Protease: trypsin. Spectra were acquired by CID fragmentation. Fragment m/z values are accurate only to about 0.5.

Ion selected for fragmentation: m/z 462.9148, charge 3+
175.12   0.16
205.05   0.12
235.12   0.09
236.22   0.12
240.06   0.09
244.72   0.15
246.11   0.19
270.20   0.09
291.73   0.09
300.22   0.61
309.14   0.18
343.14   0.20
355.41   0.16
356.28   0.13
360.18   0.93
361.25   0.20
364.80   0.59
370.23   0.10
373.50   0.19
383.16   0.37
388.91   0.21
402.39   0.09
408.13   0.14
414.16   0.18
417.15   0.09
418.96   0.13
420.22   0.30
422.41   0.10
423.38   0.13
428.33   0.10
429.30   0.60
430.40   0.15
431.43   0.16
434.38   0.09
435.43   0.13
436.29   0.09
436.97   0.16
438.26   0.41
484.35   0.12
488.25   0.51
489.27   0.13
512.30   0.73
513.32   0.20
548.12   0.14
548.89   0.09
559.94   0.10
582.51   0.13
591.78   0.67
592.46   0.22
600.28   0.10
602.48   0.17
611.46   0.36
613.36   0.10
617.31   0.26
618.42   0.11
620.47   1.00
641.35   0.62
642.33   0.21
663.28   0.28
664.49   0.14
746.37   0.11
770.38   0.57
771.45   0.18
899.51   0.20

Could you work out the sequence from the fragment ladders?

The 3+ precursor ion, m/z 462.9148, has neutral mass 1385.723 Da.

y ions: C-terminus first, starting mass water plus a proton (19.018):
y1 175.12: +156.10 = R
y2 246.11: +70.99 = A
y3 360.18: +114.07 = N
y4 488.25: +128.07 = K/Q
y5 617.31: +129.06 = E
y6 746.37: +129.06 = E
How far from the last y ion to MH+? 640.36 = residues left unassigned

b series, read from the N-terminus, starting from a proton (1.007):
b2 270.20: +269.19 = possibly L/I + R (order not shown)
b3 383.16: +112.96 = L/I
b4 512.30: +129.14 = E
b5 641.35: +129.05 = E
b6 770.38: +129.03 = E
b7 899.51: +129.13 = E

These steps get as far as [269.19 Da]LEEEE(K/Q)NAR, leaving the gaps open. L stands for leucine or isoleucine, which have the same mass.

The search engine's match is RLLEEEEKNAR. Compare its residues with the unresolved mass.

269.19 = RL (calculated 269.185)
The peptide's calculated mass is 1385.726 Da.

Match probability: 99%
Annotated peaks: 175.12 y1, 246.11 y2, 270.20 b2, 309.14 y5++, 343.14 y3-NH3 or b8+++, 360.18 y3, 361.25 y3 13C, 383.16 b3, 438.26 y7++, 484.35 a4, 488.25 y4, 489.27 y4 13C, 512.30 b4, 513.32 b4 13C, 617.31 y5, 618.42 y5 13C, 641.35 b5, 642.33 b5 13C, 746.37 y6, 770.38 b6, 771.45 b6 13C, 899.51 b7